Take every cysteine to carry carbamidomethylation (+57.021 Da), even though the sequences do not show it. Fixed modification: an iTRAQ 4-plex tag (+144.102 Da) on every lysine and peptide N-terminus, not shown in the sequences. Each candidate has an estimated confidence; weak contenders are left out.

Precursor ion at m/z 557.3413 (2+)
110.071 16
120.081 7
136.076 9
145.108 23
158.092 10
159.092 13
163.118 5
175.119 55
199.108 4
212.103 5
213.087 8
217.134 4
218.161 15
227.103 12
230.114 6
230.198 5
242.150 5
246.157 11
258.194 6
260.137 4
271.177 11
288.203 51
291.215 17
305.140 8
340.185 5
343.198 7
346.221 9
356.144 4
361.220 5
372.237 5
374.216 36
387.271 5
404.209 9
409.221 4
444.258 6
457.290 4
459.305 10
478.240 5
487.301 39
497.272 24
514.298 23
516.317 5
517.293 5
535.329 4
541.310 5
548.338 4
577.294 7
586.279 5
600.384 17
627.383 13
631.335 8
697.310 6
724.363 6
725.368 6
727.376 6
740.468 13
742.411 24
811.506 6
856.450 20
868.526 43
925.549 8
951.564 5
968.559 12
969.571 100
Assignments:
175.119  y1
288.203  y2
514.298  y4
627.383  y5
740.468  y6
811.506  y7
868.526  y8
246.157  b1
374.216  b3
487.301  b4
600.384  b5
158.092  y1-NH3
271.177  y2-NH3
497.272  y4-NH3
218.161  a1
346.221  a3
459.305  a4
548.338  precursor-H2O^2+
199.108  PE-CO internal
227.103  PE internal
242.150  GAI internal
340.185  IPE internal
145.108  cleaved tag
Proposed peptide: TGAIIPELR
Conf.: firm
Mods: only the fixed ones | Elemental formula: C47[13C]3H88N13[15N]O14 | Matched intensity: 52% | Cleavages seen: 7 of 8 | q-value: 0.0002 | Residues whose order the peaks leave open: P6-E7

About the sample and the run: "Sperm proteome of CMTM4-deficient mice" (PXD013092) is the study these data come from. Organism: Mus musculus. Recorded for this sample: material: sperm; itraq mix: Cmtm4 knockout and wild type. Proteins were subjected to digestion with trypsin. Measured on Q Exactive.